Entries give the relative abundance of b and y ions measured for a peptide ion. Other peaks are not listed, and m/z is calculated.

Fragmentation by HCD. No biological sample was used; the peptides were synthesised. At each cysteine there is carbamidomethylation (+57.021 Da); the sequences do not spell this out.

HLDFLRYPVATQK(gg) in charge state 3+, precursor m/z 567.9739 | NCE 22
251.150(200) b2
261.156(860) y1
366.177(50) b3
389.214(110) y2
391.719(60) b6++
473.251(80) b7++
490.262(130) y3
513.246(10) b4
521.777(20) b8++
561.299(120) y4
571.311(360) b9++
606.830(400) b10++
626.330(10) b5
657.354(470) b11++
660.367(10) y5
668.872(70) y10++
721.383(1000) b12++
726.386(200) y11++
757.420(30) y6
782.928(100) y12++
920.484(10) y7
945.494(10) b7
1313.700(20) b11

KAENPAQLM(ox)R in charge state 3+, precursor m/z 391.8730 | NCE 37
175.119(340) y1
200.139(90) b2
218.123(20) y3++
322.154(160) y2
329.182(70) b3
435.238(300) y3
443.225(1000) b4
540.278(110) b5
563.297(190) y4
611.315(100) b6
634.334(120) y5
731.387(40) y6

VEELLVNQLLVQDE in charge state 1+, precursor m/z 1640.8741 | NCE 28
229.118(20) b2
358.161(100) b3
391.146(90) y3
471.245(200) b4
490.214(50) y4
584.329(540) b5
603.298(70) y5
683.397(510) b6
716.383(70) y6
797.440(150) b7
844.441(60) y7
925.499(710) b8
958.484(100) y8
1038.583(1000) b9
1151.667(550) b10
1250.735(250) b11
1378.794(30) b12

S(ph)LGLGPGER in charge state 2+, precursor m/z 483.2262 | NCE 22
175.119(40) y1
281.090(170) b2
304.162(20) y2
314.674(50) y6++
338.111(290) b3
343.185(80) y7++
361.183(10) y3
399.727(20) y8++
451.195(70) b4
458.236(320) y4
508.217(20) b5
515.257(1000) y5
628.341(420) y6
685.363(490) y7
798.447(20) y8

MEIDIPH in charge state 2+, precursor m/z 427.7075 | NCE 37
156.077(390) y1
253.130(1000) y2
261.090(150) b2
366.214(40) y3
481.241(40) y4
489.201(10) b4
594.325(30) y5

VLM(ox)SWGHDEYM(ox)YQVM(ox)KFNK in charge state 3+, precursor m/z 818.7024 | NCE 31
147.113(230) y1
213.160(1000) b2
261.156(390) y2
360.195(370) b3
391.715(40) y6++
408.224(360) y3
447.227(190) b4
536.232(50) b9++
536.319(280) y4
617.763(160) b10++
683.354(400) y5
691.281(210) b11++
772.813(60) b12++
782.423(410) y6
814.360(60) y12++
836.842(50) b13++
882.890(150) y13++
910.482(180) y7
911.400(410) y14++
942.414(50) b8
1004.440(180) y15++
1047.956(370) y16++
1071.456(240) b9
1073.545(330) y8
1121.474(310) y17++
1234.520(180) b10
1381.555(60) b11

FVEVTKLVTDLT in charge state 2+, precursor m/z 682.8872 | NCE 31
120.066(350) y1
233.150(220) y2
247.144(1000) b2
376.187(540) b3
475.255(130) b4
548.293(110) y5
566.816(60) b10++
576.303(50) b5
704.398(80) b6
789.472(150) y7
817.482(290) b7
890.519(210) y8
916.550(220) b8
989.588(130) y9
1017.598(50) b9
1118.630(380) y10
1132.625(380) b10